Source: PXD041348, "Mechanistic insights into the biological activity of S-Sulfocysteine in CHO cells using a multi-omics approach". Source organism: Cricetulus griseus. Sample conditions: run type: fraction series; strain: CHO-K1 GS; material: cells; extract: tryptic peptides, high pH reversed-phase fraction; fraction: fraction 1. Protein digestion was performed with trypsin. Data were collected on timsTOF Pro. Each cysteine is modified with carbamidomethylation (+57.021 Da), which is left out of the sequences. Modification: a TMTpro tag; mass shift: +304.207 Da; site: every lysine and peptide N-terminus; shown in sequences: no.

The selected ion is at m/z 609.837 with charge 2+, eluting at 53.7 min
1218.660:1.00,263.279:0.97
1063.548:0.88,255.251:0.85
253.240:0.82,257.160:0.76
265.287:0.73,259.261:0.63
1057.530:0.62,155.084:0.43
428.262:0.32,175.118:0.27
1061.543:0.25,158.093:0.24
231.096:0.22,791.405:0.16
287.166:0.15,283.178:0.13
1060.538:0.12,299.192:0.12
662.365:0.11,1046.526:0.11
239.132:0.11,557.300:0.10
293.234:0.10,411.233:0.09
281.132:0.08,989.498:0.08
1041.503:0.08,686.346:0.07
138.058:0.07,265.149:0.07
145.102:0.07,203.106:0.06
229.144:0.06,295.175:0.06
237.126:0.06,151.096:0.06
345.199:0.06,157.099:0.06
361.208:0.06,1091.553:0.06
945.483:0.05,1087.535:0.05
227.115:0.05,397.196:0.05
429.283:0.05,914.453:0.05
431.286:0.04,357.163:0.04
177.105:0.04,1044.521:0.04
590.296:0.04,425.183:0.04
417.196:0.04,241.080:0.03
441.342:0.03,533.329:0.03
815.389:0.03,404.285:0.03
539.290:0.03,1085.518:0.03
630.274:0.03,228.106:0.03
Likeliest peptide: VEEEPGVR (very high)
Modifications: only the fixed ones | Monoisotopic mass: 1217.6577 Da | Observed mass: 1217.659 Da | Cleavage: one end was not made by the enzyme
Assignments: y1 at 175.118, y4 at 428.262, y5 at 557.300, y6 at 686.346, y7 at 815.389, b1 at 404.285, b2 at 533.329, b3 at 662.365, b4 at 791.405, b6 at 945.483, y1-NH3 at 158.093, y2-NH3 at 257.160, y4-NH3 at 411.233, y5-H2O at 539.290, prec at 1218.660